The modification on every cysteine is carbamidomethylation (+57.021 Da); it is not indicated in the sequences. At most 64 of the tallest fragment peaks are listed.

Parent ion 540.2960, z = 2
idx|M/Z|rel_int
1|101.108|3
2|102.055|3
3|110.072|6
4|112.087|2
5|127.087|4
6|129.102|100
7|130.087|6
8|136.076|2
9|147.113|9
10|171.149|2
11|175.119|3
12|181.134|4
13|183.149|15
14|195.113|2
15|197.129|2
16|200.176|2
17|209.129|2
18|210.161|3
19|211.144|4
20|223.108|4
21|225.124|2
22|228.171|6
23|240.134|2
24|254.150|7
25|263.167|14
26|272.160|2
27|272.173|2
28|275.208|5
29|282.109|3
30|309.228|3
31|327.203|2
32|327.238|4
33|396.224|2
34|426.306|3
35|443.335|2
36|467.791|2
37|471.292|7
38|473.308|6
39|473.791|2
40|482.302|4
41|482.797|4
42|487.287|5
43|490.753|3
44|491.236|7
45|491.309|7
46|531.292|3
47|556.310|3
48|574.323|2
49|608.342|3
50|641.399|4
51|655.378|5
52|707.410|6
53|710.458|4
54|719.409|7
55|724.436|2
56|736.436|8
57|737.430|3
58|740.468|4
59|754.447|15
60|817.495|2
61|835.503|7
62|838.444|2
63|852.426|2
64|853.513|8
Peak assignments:
- y1 +K, 147.113
- y2 +K, 275.208
- y1-H2O, 129.102
- y1-NH3, 130.087
- y5-NH3^2+, 263.167
- y8-H3PO4, 853.513
- b2-H2O, 240.134
- b6-H3PO4, 608.342
- b7-H3PO4, 707.410
- b8-H3PO4, 835.503
- a1, 101.108
- precursor-H3PO4^2+, 491.309
- precursor-H2O^2+, 531.292
- Imm-E, 102.055
Ranked matches:
  KEIS[Phospho]PAVKK (99%)
Mods: phosphorylation on S4 | Chemical formula: C45H83N12O16P | Theoretical neutral mass: 1078.5788 Da | Mass error: -1.2 ppm | Share of listed intensity explained: 47% | Backbone bonds with an ion: 2 of 8 | Stretches of unproven order: K1-V7

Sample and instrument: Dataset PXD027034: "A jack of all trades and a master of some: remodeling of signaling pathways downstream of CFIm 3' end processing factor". Species: Homo sapiens. Tandem mass spectra were obtained on Q Exactive HF.